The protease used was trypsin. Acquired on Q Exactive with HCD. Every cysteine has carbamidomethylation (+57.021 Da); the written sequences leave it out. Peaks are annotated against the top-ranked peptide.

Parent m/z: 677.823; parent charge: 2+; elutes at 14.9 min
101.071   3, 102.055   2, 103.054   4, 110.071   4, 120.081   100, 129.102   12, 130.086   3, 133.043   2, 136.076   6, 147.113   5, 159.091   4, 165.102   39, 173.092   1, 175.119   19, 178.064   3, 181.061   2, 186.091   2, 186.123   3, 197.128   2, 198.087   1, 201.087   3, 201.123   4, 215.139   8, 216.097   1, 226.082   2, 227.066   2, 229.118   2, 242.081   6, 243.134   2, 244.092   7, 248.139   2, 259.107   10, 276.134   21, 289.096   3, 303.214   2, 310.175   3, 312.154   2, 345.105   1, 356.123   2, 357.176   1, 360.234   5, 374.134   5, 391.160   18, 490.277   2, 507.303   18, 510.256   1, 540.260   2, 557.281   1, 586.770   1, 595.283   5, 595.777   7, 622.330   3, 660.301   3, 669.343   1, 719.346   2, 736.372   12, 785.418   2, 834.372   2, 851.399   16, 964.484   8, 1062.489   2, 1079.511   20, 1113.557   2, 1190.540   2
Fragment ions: 175.119 = y1, 303.214 = y2, 360.234 = y3, 507.303 = y4, 622.330 = y5, 736.372 = y6, 851.399 = y7, 964.484 = y8, 1079.511 = y9, 540.260 = y9^2+, 276.134 = b2, 391.160 = b3, 490.277 = y4-NH3, 719.346 = y6-NH3, 834.372 = y7-NH3, 1062.489 = y9-NH3, 1190.540 = y10-NH3, 595.283 = y10-H2O^2+, 595.777 = y10-NH3^2+, 259.107 = b2-NH3, 374.134 = b3-NH3, 248.139 = a2, 186.123 = GK internal, 201.123 = DI-CO internal, 216.097 = QD-CO internal, 229.118 = DI internal, 244.092 = QD internal, 345.105 = DND internal, 357.176 = QDI internal, 101.071 = imm(Q), 120.081 = imm(F)
Putative IDs: {"FQDIDNDFGKR": 0.99}
Modifications: none
Elemental formula: C59H87N17O20
Intensity explained: 69%